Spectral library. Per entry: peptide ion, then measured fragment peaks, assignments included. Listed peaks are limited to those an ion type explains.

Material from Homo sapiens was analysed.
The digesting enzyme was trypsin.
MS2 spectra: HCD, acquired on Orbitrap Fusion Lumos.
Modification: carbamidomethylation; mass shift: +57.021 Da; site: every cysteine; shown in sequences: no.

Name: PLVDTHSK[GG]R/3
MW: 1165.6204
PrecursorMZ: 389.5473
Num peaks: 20
175.119 9 y(1)
183.149 65 a(2)
211.144 30 b(2)
239.113 6 internal-TH
321.177 16 y(4)++
362.697 12 y(5)-H2O++
371.702 69 y(5)++
383.544 17 precursor-H2O+++
383.878 18 precursor-H2O+++ isotope
420.210 5 y(6)-H2O++
420.702 6 y(6)-NH3++
425.240 37 b(4)
429.215 21 y(6)++
469.744 33 y(7)-H2O++
478.748 100 y(7)++
504.289 47 y(3)
526.286 18 b(5)
535.290 76 y(8)++
742.393 7 y(5)
857.425 16 y(6)
Confidence: almost certain

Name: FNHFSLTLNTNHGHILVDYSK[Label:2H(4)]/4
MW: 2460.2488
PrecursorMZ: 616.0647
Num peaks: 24
199.180 33 internal-IL-CO
213.159 15 internal-LV
215.139 22 internal-LT
227.176 18 internal-IL
399.178 25 b(3)
415.203 15 b(7)-H2O++
518.291 16 y(9)++
546.245 19 b(4)
610.339 15 y(16)+++
611.811 25 precursor-NH3++++
612.058 19 precursor-NH3++++ isotope
633.277 16 b(5)
688.358 16 y(18)+++
694.367 35 y(12)++
728.351 15 b(6)-H2O
728.409 39 y(6)
742.867 57 y(13)-NH3++
746.361 18 b(6)
751.378 100 y(13)++
799.418 24 y(14)-NH3++
807.931 25 y(14)++
829.398 41 b(7)-H2O
847.408 25 b(7)
858.451 36 y(15)++
Confidence: highly likely

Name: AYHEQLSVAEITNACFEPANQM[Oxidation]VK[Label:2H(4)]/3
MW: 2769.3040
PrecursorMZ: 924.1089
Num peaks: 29
201.087 8 internal-AE
287.135 8 internal-TNA
404.218 17 y(7)++
437.149 10 internal-CFE
500.247 8 b(9)++
564.769 21 b(10)++
629.268 7 b(5)
662.830 8 b(12)-H2O++
671.836 9 b(12)++
719.852 9 b(13)-H2O++
742.353 18 b(6)
755.865 8 b(14)-NH3++
764.376 42 b(14)++
807.428 100 y(7)
835.878 6 b(15)-NH3++
872.481 6 y(8)-CH4SO
910.443 20 b(8)-H2O
918.441 16 precursor-NH3+++
928.453 9 b(8)
936.473 32 y(8)
999.489 20 b(9)
1019.543 7 y(9)-CH4SO
1128.532 39 b(10)
1241.619 18 b(11)
1243.574 36 y(10)
1314.607 16 y(11)
1342.663 8 b(12)
1428.659 10 y(12)
1527.741 13 b(14)
Confidence: almost certain